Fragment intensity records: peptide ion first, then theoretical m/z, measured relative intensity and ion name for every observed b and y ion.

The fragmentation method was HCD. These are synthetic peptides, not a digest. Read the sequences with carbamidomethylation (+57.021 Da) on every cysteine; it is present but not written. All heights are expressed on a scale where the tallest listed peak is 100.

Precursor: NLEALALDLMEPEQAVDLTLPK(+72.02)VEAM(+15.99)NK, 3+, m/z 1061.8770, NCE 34
(1004.508;100.0) = y8
(228.134;30.9) = b2
(428.214;28.4) = b4
(612.335;23.5) = b6
(357.177;19.6) = b3
(502.758;19.6) = y8^2
(479.228;17.7) = y4
(541.298;17.5) = b5
(840.446;16.1) = b8
(1218.640;15.3) = y10
(608.271;14.8) = y5
(707.339;12.1) = y6
(1117.592;12.0) = y9
(1446.751;11.6) = y12
(953.530;11.2) = b9
(408.191;10.0) = y3
(725.419;8.7) = b7
(1213.613;6.8) = b11
(261.156;6.3) = y2
(1331.724;5.6) = y11
(1545.819;4.7) = y13
(1084.571;4.5) = b10
(907.455;4.3) = y7
(454.231;3.4) = y7^2
(559.300;3.3) = y9^2
(147.113;2.6) = y1
(1616.856;2.1) = y14

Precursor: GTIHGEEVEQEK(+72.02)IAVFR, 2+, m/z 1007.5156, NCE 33
(1605.812;100.0) = y13
(871.939;58.2) = y14^2
(1191.637;37.6) = y9
(1290.705;28.2) = y10
(409.219;25.3) = b4
(1419.748;24.7) = y11
(1062.594;24.4) = y8
(492.293;22.4) = y4
(1548.790;19.2) = y12
(805.493;17.2) = y6
(175.119;16.2) = y1
(595.283;15.8) = b6
(724.326;14.5) = b7
(934.536;12.1) = y7
(1742.871;11.5) = y14
(322.187;11.3) = y2
(466.241;10.8) = b5
(823.394;9.3) = b8
(605.377;9.0) = y5
(421.256;7.8) = y3
(952.437;7.7) = b9
(1209.538;6.1) = b11
(928.481;3.9) = y15^2
(1522.738;3.6) = b13
(761.873;3.5) = b13^2
(1409.654;3.5) = b12
(1080.496;3.2) = b10
(1593.776;2.6) = b14
(797.391;1.8) = b14^2
(1692.844;1.8) = b15
(159.076;1.4) = b2

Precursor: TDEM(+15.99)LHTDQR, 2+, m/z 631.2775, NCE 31
(303.178;100.0) = y2
(217.082;49.7) = b2
(175.119;48.8) = y1
(519.252;34.5) = y4
(656.311;31.9) = y5
(346.124;18.6) = b3
(769.395;16.3) = y6
(493.160;11.7) = b4
(959.378;9.8) = b8
(523.240;9.7) = y8^2
(743.303;8.0) = b6
(328.659;7.8) = y5^2
(580.754;6.6) = y9^2
(372.155;5.6) = b6^2
(385.201;5.2) = y6^2
(418.204;5.0) = y3
(458.719;3.7) = y7^2
(916.431;3.3) = y7
(1045.473;1.6) = y8

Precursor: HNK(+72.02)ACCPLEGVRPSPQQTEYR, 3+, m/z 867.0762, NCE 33
(1231.581;100.0) = y20^2
(1131.523;89.5) = b19^2
(252.109;52.7) = b2
(338.182;44.6) = y2
(175.119;38.2) = y1
(1105.527;35.4) = y9
(709.363;33.1) = y12^2
(878.952;24.8) = y15^2
(452.225;19.4) = b3